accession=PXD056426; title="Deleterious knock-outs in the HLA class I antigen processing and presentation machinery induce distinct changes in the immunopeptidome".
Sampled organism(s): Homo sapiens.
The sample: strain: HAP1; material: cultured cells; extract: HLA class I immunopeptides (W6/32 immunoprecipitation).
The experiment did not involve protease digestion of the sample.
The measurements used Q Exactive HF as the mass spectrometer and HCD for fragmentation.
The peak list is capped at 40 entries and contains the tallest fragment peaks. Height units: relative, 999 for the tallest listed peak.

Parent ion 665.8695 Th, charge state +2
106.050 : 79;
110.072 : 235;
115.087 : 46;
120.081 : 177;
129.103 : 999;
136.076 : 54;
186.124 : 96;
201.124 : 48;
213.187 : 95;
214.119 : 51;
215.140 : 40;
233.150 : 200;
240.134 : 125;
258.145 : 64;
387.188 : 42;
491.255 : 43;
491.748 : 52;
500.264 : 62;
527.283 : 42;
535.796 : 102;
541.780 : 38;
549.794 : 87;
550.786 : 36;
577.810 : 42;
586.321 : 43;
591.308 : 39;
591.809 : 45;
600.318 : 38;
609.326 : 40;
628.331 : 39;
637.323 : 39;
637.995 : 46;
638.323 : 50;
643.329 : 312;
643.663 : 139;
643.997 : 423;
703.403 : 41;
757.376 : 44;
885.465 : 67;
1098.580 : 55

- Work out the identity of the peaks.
  233.150 is y2 +TL; 703.403 is y6; 258.145 is b2 +KE; 387.188 is b3 +E; 628.331 is b5 +LQ; 757.376 is b6 +E; 885.465 is b7 +K; 1098.580 is b9 +NV; 549.794 is b9^2; 600.318 is b10^2 +T; 215.140 is y2-H2O; 240.134 is b2-H2O; 491.255 is b8-H2O^2; 491.748 is b8-NH3^2; 591.308 is b10-H2O^2; 591.809 is b10-NH3^2

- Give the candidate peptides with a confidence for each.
  KEELQEKNVTL (0.99)

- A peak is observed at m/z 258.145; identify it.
  At m/z 258.145: b2, corresponding to the first 2 residues (KE), charge 1+.

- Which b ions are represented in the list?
  b2, b3, b5, b6, b7, b9 and b10.